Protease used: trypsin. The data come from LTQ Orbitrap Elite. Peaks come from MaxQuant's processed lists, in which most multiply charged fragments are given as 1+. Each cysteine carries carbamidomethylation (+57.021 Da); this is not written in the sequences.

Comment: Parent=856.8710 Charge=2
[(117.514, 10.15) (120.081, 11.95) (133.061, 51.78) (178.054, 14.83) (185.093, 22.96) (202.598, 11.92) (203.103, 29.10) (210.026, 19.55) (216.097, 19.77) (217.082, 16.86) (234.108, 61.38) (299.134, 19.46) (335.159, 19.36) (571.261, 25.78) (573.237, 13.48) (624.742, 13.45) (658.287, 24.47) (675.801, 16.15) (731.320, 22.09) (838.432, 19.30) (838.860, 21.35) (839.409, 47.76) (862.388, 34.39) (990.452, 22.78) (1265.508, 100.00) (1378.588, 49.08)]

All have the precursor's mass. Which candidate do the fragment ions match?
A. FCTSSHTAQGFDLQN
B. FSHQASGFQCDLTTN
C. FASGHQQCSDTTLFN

Option B.

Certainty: confident
Interpreted peaks: immonium F at 120.081, y1 at 133.061, internal-TT-H2O at 185.093, internal-TT at 203.103, y2-H2O at 216.097, y2-NH3 at 217.082, y2 at 234.108, y3 at 335.159, b5 at 571.261, b11-NH3^2+ at 624.742, b6 at 658.287, b13-H2O^2+ at 731.320, b8 at 862.388, b9 at 990.452, b11 at 1265.508, b12 at 1378.588